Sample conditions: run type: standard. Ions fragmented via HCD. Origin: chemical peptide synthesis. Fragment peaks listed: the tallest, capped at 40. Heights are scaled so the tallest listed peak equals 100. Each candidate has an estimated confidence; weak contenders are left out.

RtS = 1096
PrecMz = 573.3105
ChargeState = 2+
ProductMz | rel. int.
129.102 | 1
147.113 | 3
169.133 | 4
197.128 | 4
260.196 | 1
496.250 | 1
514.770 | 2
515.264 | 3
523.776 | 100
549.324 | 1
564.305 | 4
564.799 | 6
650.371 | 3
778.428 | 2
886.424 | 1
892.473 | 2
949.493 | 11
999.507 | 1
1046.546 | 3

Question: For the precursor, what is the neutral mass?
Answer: In daltons, 1144.606, from (m/z − 1.00728) × 2.

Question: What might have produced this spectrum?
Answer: VPGNQTSTTLK
Match confidence: 99%

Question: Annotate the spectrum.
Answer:
y10++ 523.776
y9+ 949.493
prec-NH3++ 564.799
prec-H2O++ 564.305
b2+ 197.128
a2+ 169.133
y10-NH3++ 515.264
y10+ 1046.546
y6+ 650.371
y1+ 147.113
y10-H2O++ 514.770
y7+ 778.428
y8+ 892.473
b10+ 999.507
y5+ 549.324
y1-H2O+ 129.102
y2+ 260.196
b9+ 886.424
b5+ 496.250

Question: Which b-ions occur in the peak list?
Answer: b2, b5, b9 and b10.

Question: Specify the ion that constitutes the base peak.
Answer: The signal at m/z 523.776 is annotated y10++: the last 10 residues (PGNQTSTTLK), charge 2+.